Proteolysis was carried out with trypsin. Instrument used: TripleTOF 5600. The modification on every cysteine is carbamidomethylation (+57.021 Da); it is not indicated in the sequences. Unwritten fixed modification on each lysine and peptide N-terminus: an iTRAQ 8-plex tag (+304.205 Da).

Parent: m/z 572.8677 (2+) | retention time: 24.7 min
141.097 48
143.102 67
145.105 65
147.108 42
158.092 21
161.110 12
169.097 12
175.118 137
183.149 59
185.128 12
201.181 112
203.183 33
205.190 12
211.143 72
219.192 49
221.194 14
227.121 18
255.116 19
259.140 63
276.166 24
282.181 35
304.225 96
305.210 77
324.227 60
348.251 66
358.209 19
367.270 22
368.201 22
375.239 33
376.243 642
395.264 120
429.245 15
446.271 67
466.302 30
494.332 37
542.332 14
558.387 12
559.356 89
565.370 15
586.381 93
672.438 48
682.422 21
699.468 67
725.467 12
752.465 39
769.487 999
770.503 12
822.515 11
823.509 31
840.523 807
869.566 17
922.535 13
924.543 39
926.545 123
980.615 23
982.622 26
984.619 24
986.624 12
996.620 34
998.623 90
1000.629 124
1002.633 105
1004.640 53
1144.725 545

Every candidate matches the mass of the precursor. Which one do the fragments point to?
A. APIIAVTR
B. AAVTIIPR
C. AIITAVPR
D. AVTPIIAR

A
Tally of matched b and y ions: 12 for A, 3 for B, 3 for C and 3 for D.

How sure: 0.99
Peak annotations:
y1: 175.118
y2: 276.166
y3: 375.239
y4: 446.271
y5: 559.356
y6: 672.438
y7: 769.487
b1: 376.243
b3: 586.381
b4: 699.468
b5: 770.503
b6: 869.566
y1-NH3: 158.092
y2-NH3: 259.140
y3-NH3: 358.209
y4-NH3: 429.245
y5-NH3: 542.332
y7-NH3: 752.465
a1: 348.251
a3: 558.387
prec: 1144.725
int. PI-CO: 183.149
int. IA: 185.128
int. PI: 211.143
int. PII: 324.227
int. PIIA: 395.264
int. PIIAV: 494.332
cleaved tag: 305.210